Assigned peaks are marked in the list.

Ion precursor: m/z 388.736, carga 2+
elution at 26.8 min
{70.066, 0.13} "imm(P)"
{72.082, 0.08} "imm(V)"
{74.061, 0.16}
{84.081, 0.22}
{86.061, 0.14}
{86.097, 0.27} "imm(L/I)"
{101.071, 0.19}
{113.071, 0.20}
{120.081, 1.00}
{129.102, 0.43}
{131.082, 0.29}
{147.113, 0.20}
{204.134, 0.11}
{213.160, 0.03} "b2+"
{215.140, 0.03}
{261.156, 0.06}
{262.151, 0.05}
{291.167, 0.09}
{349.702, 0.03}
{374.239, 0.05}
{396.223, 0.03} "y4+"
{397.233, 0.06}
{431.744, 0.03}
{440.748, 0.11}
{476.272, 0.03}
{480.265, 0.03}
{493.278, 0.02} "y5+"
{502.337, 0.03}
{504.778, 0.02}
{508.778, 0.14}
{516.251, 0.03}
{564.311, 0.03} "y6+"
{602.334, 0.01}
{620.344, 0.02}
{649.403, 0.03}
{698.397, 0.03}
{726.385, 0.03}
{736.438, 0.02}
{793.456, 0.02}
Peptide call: IVAPPGGR[+10.0083]
Match probability: 0.45
Could also be: none in contention

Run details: Species sampled: Mus musculus. Sample details: material: nuclear extract; extract: GFP-trap immunoprecipitate. Enzyme used for proteolysis: trypsin. Recorded with HCD fragmentation (instrument: Q Exactive HF-X).